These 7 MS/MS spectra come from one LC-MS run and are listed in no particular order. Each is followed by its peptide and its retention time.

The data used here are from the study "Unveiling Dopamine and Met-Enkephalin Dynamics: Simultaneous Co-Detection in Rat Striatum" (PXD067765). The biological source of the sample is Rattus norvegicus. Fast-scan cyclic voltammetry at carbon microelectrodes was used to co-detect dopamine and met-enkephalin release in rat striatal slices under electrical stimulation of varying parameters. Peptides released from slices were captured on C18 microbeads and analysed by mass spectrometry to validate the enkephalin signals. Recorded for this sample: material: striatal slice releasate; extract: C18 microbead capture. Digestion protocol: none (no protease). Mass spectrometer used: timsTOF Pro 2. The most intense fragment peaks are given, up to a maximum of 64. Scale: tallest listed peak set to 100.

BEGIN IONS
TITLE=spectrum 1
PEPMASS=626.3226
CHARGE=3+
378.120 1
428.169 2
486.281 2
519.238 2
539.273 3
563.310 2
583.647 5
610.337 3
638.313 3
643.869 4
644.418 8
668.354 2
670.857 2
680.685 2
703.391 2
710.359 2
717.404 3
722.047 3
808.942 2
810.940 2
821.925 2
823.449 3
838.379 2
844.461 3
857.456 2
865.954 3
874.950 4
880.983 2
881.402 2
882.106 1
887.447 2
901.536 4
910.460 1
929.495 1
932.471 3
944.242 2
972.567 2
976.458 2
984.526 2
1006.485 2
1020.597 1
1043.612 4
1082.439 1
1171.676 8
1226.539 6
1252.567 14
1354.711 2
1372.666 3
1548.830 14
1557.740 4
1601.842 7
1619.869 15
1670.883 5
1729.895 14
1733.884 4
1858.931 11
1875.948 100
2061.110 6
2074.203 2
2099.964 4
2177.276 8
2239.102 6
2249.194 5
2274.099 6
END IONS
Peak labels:
643.869 → y11++
717.404 → y12++
865.954 → b15++
901.536 → y7
972.567 → y8
1043.612 → y9
1548.830 → y13
1601.842 → y14-H2O
1619.869 → y14
1729.895 → y15-H2O
Proposed peptide: [Acetyl]-SQADFDKAAEEVKRLK
Confidence in the match: confident
Close rivals: none found
Eluted at 16.4 min

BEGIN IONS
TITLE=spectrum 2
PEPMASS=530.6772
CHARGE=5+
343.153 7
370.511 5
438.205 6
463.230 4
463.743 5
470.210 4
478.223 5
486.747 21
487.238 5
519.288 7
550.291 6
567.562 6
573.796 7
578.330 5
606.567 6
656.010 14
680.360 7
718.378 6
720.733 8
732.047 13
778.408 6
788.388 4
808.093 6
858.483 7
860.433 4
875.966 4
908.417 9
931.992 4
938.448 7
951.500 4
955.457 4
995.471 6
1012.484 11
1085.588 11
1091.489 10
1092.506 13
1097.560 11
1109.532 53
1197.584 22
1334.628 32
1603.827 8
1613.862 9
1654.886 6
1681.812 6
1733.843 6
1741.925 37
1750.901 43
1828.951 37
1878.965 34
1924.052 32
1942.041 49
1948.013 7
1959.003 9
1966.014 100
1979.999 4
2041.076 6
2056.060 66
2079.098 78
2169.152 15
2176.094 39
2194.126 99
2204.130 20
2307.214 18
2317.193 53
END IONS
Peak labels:
343.153 → b3
370.511 → y10+++
463.230 → y8++
656.010 → y17+++
732.047 → y19+++
875.966 → y15++
908.417 → y8-NH3
995.471 → y9-NH3
1012.484 → y9
1092.506 → y10-NH3
1097.560 → y19++
1109.532 → y10
1334.628 → y12
1603.827 → y14
1733.843 → y15-NH3
1750.901 → y15
1878.965 → y16
1948.013 → y17-H2O
1966.014 → y17
2079.098 → y18
2176.094 → y19-H2O
2194.126 → y19
2307.214 → y20
Proposed peptide: DLNLDLSKFRLPQPSSGRESPRH
Confidence in the match: confident
Close rivals: none found
Eluted at 17.4 min

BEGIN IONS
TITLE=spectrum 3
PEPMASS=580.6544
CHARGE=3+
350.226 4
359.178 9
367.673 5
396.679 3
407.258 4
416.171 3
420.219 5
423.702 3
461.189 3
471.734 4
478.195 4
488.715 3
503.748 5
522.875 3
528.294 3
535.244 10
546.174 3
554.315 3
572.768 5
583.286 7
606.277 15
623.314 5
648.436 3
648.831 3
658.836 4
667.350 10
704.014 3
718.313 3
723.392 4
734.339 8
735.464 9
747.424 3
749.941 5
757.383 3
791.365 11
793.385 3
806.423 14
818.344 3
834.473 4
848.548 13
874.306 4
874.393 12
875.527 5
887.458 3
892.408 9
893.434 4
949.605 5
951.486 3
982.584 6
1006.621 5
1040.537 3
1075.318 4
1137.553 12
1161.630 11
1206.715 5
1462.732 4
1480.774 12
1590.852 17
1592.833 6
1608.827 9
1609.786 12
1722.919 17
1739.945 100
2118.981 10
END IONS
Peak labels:
367.673 → b7++
407.258 → y3
420.219 → b4
535.244 → b5
606.277 → b6
648.436 → y5
658.836 → b13-NH3++
667.350 → b13++
734.339 → b7
735.464 → y6
791.365 → b8
806.423 → y15++
848.548 → y7
874.393 → b9-H2O
892.408 → b9
949.605 → y8
1006.621 → y9
1462.732 → b14-H2O
1480.774 → b14
1590.852 → b15-H2O
1608.827 → b15
1739.945 → parent
Proposed peptide: KGAYDAQGTLSKIFKL
Confidence in the match: confident
Close rivals: none found
Eluted at 18.6 min

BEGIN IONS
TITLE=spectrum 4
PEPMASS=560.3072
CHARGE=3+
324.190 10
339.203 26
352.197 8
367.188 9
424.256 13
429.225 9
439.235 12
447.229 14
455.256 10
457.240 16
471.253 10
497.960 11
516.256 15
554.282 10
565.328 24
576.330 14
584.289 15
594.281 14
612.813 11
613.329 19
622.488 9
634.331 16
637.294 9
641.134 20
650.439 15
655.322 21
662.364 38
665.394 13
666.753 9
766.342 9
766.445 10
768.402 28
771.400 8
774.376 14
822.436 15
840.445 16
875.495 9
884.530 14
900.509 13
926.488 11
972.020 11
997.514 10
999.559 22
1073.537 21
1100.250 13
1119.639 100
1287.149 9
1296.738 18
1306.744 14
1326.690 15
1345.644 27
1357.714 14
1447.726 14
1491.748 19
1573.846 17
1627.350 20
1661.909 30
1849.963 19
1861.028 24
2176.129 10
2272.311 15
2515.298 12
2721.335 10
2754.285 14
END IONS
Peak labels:
339.203 → b3-NH3
429.225 → y3-H2O
447.229 → y3
565.328 → b6-H2O
584.289 → y4
612.813 → y12++
655.322 → y5
662.364 → y13++
665.394 → b7-NH3
768.402 → y6
822.436 → y7-NH3
926.488 → y8
997.514 → y9
Proposed peptide: QKVVAGVASALAHKYH
Confidence in the match: confident
Close rivals: none found
Eluted at 13.7 min

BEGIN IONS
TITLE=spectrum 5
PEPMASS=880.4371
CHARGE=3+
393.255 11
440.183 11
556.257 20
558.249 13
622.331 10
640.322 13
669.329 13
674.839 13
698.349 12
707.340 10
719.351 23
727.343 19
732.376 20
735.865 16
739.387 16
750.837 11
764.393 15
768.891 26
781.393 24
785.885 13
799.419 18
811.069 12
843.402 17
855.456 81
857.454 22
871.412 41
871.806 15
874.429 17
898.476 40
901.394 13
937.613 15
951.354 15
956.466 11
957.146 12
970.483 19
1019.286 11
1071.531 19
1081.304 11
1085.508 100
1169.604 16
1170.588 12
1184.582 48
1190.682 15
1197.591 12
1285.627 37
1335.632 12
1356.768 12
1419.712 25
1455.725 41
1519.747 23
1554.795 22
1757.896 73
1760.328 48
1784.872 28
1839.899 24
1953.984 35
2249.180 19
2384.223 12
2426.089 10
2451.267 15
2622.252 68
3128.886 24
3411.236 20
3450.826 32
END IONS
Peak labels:
393.255 → y3
698.349 → y12-H2O++
707.340 → y12++
719.351 → b14-H2O++
727.343 → y13-NH3++
735.865 → y13++
768.891 → b15-H2O++
781.393 → b7-H2O
799.419 → b7
855.456 → y7
871.412 → y16++
874.429 → parent-H2O+++
898.476 → b8
970.483 → y8
1085.508 → y9
1169.604 → b11
1170.588 → b11 isotope
1184.582 → y10
1197.591 → b22++
1285.627 → y11
1455.725 → b14
1554.795 → b15
1784.872 → b17
1953.984 → y18
Proposed peptide: EEGKEILVGDVGQTVDDPYTTFVK
Confidence in the match: confident
Close rivals: none found
Eluted at 18.7 min

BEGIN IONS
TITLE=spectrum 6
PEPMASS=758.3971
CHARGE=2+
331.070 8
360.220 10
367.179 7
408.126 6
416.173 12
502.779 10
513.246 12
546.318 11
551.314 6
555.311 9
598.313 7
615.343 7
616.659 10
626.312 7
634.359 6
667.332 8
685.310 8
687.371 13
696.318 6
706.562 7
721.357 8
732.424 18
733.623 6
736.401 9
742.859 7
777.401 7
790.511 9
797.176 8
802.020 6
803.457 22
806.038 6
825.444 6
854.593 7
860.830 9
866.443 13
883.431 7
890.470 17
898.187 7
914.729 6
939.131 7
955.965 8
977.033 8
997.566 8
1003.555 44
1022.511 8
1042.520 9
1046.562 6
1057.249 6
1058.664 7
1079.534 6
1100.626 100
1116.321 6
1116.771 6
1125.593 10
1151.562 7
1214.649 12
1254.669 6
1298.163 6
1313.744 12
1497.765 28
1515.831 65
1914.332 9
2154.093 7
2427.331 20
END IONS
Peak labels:
360.220 → y3
416.173 → b4
513.246 → b5
546.318 → y5
555.311 → internal-PLSAVS
598.313 → a6
615.343 → y6-H2O
626.312 → b6
696.318 → b7-NH3
732.424 → y7
803.457 → y8
866.443 → b9-NH3
883.431 → b9
890.470 → y9
1003.555 → y10
1100.626 → y11
1214.649 → y12
1313.744 → y13
Proposed peptide: SDVNPLSAVSSVVNK
Confidence in the match: confident
Close rivals: none found
Eluted at 19.1 min

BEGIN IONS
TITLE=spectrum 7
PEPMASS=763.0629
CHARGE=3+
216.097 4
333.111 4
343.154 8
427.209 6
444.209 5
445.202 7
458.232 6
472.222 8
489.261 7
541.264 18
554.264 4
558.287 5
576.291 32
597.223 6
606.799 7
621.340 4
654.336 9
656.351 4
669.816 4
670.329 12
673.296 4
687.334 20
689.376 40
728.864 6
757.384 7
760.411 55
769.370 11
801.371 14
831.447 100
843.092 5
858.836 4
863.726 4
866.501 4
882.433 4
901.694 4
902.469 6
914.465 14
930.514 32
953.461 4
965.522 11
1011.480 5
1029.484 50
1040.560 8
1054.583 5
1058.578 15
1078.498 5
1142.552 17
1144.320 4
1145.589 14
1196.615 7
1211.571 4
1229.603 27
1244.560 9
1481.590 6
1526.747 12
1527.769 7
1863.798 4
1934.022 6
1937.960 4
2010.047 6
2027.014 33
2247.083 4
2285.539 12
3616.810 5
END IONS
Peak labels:
216.097 → internal-SQ
343.154 → internal-NLD
427.209 → b4-H2O
444.209 → internal-SLEN
445.202 → b4
472.222 → y4-NH3
489.261 → y4
558.287 → b5
576.291 → y5
621.340 → y12-NH3++
654.336 → internal-PSLENL
687.334 → b6
689.376 → y6
757.384 → parent-NH3+++
760.411 → y7
801.371 → b7
831.447 → y8
914.465 → b8
930.514 → y9
965.522 → y18++
1011.480 → b9-H2O
1029.484 → b9
1040.560 → y10-H2O
1058.578 → y10
1142.552 → b10
1145.589 → y11
1211.571 → b11-H2O
1229.603 → b11
1527.769 → b14
2010.047 → y19-NH3
2027.014 → y19
Proposed peptide: LM[Oxidation]PSLENLDLSQVAAISNDLK
Confidence in the match: confident
Close rivals: none found
Eluted at 22.1 min